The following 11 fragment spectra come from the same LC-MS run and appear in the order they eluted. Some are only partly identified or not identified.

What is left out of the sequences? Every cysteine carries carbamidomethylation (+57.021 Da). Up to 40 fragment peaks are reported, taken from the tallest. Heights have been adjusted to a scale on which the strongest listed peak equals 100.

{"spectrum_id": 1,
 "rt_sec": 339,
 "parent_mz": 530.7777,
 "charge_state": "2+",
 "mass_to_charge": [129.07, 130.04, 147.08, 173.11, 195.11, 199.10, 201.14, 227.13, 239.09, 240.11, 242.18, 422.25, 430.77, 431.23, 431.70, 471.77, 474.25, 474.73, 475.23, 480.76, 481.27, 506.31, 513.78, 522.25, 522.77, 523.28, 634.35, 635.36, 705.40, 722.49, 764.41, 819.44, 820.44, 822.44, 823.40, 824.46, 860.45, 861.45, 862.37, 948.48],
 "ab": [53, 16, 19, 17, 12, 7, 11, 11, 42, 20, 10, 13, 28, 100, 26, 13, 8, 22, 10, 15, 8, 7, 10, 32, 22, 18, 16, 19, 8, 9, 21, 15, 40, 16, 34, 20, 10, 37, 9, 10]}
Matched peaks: 129.07: y1-H2O | 147.08: y1 | 239.09: b2 | 242.18: y2-H2O | 822.44: y7
Hits:
#1 THTTCVTIK [40%]

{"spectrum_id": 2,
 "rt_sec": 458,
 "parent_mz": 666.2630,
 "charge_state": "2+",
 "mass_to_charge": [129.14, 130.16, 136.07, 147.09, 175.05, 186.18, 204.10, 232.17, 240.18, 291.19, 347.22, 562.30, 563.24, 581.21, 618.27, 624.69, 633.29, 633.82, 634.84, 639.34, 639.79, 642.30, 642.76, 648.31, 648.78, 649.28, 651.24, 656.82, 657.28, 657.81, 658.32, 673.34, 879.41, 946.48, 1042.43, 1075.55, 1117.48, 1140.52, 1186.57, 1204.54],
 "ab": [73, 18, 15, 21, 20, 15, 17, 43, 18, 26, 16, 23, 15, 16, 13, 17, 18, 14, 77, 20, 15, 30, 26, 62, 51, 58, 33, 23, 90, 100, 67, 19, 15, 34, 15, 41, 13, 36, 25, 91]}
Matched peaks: -
Hits: not identified

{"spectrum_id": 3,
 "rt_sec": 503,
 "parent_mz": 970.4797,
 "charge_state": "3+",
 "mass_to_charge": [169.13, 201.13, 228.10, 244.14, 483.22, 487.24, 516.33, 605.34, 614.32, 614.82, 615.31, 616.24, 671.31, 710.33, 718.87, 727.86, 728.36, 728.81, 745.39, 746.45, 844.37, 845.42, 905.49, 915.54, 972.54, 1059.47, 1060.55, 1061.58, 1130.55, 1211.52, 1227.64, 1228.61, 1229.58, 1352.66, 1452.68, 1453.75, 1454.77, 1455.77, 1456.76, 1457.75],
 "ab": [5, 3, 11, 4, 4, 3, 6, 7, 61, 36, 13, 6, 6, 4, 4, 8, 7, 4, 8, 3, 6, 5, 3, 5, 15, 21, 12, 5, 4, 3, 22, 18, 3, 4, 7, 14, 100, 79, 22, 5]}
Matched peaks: -
Hits: not identified

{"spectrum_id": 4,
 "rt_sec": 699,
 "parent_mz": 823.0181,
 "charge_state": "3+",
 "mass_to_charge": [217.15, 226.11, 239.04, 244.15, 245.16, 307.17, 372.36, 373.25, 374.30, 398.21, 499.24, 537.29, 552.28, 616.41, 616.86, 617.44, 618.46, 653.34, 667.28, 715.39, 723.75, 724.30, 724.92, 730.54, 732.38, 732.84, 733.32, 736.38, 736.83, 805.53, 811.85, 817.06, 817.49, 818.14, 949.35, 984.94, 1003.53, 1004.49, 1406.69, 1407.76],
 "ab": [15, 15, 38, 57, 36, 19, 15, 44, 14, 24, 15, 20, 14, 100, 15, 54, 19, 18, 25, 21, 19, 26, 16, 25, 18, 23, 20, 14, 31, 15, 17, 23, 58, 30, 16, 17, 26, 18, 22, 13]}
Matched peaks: -
Hits: no confident match

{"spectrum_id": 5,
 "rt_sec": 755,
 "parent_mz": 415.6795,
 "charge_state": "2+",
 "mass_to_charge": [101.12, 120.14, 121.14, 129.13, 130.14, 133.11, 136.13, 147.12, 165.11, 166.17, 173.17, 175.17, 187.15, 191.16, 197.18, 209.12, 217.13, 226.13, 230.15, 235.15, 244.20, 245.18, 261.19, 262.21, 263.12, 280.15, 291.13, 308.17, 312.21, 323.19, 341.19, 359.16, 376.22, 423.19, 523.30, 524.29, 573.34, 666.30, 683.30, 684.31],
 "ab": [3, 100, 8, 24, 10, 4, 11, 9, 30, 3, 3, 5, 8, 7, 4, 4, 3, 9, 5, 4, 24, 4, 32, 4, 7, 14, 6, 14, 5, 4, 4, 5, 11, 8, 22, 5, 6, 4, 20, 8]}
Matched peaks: -
Hits: unidentified

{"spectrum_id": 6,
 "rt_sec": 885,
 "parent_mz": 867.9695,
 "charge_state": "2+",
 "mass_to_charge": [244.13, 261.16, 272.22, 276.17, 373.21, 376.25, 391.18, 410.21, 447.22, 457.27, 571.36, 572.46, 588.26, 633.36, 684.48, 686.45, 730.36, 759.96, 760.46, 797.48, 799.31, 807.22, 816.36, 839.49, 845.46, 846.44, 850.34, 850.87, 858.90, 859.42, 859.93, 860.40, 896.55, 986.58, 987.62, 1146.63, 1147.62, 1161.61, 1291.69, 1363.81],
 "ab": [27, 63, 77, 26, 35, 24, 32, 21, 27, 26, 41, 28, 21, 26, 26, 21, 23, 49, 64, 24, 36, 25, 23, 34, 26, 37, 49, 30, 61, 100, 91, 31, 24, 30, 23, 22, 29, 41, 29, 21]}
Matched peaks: -
Hits: unassigned

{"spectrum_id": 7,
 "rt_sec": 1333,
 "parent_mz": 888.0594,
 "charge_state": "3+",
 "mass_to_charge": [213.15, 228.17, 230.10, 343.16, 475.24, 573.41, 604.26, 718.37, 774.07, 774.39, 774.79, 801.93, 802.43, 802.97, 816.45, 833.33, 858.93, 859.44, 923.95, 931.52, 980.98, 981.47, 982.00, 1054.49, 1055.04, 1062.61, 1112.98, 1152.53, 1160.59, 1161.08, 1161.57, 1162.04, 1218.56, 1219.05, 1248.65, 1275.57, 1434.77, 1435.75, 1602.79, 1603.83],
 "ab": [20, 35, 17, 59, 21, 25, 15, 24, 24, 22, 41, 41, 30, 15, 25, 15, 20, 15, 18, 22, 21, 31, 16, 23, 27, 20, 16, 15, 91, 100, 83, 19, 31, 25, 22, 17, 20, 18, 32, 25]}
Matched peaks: -
Hits: no reliable match

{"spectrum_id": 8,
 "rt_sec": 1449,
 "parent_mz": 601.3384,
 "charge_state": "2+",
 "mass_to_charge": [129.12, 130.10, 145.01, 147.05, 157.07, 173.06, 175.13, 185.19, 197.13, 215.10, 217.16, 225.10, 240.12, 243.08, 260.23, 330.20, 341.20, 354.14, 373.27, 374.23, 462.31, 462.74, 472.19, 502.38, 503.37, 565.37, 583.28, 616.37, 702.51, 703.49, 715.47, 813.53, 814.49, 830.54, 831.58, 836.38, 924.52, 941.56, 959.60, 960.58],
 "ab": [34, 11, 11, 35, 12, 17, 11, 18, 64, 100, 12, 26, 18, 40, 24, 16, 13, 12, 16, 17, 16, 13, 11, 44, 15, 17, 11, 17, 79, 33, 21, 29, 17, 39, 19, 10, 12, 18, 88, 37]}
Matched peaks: 129.12: y1-H2O | 147.05: y1 | 215.10: a2 | 225.10: b2-H2O | 243.08: b2 | 260.23: y2 | 354.14: b3-H2O | 373.27: y3 | 472.19: a4 | 502.38: y4 | 503.37: y4 iso1 | 583.28: b5-H2O | 702.51: y6 | 703.49: y6 iso1 | 813.53: y7-NH3 | 814.49: y7-NH3 iso1 | 830.54: y7 | 831.58: y7 iso1 | 924.52: b8-H2O | 941.56: y8-H2O | 959.60: y8 | 960.58: y8 iso1
Hits:
#1 EIEQTVEILK [90%]
Modified residues: none
Formula: C53H92N12O19
Intensity explained: 70%

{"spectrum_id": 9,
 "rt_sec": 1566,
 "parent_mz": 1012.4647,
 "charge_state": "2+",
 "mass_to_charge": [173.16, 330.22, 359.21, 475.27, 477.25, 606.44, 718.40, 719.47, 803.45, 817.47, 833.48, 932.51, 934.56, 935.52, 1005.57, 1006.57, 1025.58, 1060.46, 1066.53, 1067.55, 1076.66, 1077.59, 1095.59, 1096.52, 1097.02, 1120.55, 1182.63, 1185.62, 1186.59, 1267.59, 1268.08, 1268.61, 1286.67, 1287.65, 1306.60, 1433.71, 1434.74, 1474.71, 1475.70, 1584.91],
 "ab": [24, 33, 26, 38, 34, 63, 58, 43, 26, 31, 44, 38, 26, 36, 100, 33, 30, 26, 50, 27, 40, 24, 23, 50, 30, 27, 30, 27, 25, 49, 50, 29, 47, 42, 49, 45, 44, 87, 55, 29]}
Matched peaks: -
Hits: no reliable match

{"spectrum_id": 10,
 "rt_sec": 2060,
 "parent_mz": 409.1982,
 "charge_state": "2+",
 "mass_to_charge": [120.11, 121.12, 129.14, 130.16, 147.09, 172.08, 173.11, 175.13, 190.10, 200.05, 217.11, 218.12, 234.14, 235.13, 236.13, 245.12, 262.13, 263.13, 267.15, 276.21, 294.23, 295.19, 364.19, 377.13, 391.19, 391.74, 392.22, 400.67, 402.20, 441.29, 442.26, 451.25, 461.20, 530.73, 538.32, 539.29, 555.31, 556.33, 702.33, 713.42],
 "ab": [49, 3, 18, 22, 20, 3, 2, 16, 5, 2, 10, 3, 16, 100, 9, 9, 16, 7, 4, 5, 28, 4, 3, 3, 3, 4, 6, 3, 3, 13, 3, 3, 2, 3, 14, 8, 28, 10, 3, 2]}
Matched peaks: -
Hits: none found

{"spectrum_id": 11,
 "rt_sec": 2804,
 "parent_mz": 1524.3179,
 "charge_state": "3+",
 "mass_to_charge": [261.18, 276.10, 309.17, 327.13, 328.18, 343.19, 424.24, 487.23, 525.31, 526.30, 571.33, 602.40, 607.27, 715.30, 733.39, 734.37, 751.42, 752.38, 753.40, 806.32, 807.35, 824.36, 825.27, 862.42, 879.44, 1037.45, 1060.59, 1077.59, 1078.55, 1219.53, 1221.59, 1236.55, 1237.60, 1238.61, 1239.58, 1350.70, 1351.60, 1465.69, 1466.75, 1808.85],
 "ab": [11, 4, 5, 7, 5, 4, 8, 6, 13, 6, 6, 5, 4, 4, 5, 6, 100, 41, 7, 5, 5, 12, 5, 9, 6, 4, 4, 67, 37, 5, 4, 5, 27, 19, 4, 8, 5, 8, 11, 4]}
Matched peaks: -
Hits: no peptide assigned

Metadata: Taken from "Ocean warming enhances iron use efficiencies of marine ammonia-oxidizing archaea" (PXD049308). The sample was taken from Nitrosopumilus maritimus SCM1. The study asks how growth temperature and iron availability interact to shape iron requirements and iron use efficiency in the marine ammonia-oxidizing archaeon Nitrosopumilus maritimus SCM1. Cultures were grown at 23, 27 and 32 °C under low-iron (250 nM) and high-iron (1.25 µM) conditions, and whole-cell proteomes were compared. Recorded for this sample: strain: SCM1; material: whole cells; medium: trace metal clean medium with 1 mM ammonia. Proteolysis was carried out with trypsin. The spectra were recorded on Orbitrap Fusion. Fragment masses are of low resolution, good to about 0.5 m/z.